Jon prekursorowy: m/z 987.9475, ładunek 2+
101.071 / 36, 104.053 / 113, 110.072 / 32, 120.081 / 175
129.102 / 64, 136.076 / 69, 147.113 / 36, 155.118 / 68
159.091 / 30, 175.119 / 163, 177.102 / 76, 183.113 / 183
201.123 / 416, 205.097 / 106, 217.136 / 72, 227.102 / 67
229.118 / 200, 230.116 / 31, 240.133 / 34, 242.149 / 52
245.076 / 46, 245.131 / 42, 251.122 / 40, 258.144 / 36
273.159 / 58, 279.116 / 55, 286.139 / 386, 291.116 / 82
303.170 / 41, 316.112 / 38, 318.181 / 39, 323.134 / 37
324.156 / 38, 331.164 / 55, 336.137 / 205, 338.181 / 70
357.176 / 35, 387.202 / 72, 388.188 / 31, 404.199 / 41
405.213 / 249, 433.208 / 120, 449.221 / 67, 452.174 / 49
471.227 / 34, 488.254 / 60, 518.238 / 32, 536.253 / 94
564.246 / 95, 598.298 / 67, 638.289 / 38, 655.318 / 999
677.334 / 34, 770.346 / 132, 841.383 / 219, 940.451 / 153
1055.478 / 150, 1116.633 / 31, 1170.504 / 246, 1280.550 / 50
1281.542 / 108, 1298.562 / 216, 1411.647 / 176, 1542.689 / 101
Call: N(deam)IGFMLQDDVADGPYYR (very strong)
PTMs: deamidation on N1
Calculated mass: 1973.8829 Da
Mass error: -1.3 ppm
Bond coverage: 14 of 16
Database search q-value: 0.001
Precursor neutral mass: 1973.880 Da
Residues whose order the peaks leave open: N1-I2, P14-Y15
Peak labels:
  175.119 y1 +R
  338.181 y2 +Y
  598.298 y4 +PY
  655.318 y5 +G
  770.346 y6 +D
  841.383 y7 +A
  940.451 y8 +V
  1055.478 y9 +D
  1170.504 y10 +D
  1298.562 y11 +Q
  1411.647 y12 +L
  1542.689 y13 +M
  229.118 b2 +N(deam)I
  286.139 b3 +G
  433.208 b4 +F
  564.246 b5 +M
  677.334 b6 +L
  638.289 y5-NH3
  1280.550 y11-H2O
  1281.542 y11-NH3
  201.123 a2
  258.144 a3
  405.213 a4
  536.253 a5
  177.102 int. GF-CO
  205.097 int. GF
  217.136 int. ML-CO
  242.149 int. LQ
  245.131 int. ML
  251.122 int. FM-CO
  279.116 int. FM
  318.181 int. IGF
  336.137 int. GFM
  357.176 int. LQD
  449.221 int. IGFM
  101.071 Imm-Q
  104.053 Imm-M
  120.081 Imm-F
  136.076 Imm-Y

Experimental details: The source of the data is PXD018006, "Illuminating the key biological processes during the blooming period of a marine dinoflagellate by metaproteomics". Source species: Prorocentrum donghaiense. The protein sample was treated with trypsin for digestion. MS/MS on Q Exactive HF, fragmentation by HCD.